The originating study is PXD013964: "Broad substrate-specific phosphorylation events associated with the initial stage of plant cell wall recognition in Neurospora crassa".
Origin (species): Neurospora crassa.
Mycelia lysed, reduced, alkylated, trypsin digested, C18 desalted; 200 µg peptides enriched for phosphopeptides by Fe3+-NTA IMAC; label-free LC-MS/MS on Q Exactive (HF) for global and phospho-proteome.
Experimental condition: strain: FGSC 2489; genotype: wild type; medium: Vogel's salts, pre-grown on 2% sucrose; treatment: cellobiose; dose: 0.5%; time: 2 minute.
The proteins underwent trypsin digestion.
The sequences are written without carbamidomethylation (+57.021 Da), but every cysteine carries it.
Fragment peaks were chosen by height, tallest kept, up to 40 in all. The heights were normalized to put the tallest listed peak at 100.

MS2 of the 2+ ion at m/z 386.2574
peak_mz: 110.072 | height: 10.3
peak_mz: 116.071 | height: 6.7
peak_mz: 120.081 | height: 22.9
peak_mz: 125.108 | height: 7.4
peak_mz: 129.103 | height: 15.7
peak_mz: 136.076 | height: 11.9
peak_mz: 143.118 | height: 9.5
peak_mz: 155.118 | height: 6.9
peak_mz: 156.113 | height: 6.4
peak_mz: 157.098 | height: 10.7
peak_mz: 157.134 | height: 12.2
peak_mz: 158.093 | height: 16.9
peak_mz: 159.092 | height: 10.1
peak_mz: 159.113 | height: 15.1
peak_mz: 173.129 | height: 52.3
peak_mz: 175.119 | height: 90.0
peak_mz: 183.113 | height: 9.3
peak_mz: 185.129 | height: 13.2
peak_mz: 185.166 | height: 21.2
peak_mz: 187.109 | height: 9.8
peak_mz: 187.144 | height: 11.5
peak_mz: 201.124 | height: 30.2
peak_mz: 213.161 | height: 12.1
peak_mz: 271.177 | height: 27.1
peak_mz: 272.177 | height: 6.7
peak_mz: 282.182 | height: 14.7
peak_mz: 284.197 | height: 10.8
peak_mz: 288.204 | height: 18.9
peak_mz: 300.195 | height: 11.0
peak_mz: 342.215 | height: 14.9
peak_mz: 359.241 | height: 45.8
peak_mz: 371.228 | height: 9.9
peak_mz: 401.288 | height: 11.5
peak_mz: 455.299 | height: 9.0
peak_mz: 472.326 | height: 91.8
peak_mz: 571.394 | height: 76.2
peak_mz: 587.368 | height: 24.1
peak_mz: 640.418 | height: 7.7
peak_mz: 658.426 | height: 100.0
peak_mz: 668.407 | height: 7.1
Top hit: LSVLALR - 0.99
Theoretical neutral mass: 770.5014 Da
Share of listed intensity explained: 80%
Cleavages seen: 6 of 6
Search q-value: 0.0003
From protein: OPA3-domain-containing protein (NCU09257, Q7SF53)
Location: 53-59
Organism: Neurospora crassa
Precursor neutral mass: 770.500 Da
Stretches of unproven order: none
Marked peaks:
int(LA-28) 157.13
y1-17 158.09
int(SV-28) 159.11
a2 173.13
y1 175.12
b2-18 183.11
int(LA) 185.13
int(VL-28) 185.17
int(SV) 187.11
b2 201.12
int(VL) 213.16
y2-17 271.18
b3-18 282.18
int(VLA) 284.20
y2 288.20
b3 300.20
y3-17 342.22
y3 359.24
int(SVLA) 371.23
y4-17 455.30
y4 472.33
y5 571.39
y6-18 640.42
y6 658.43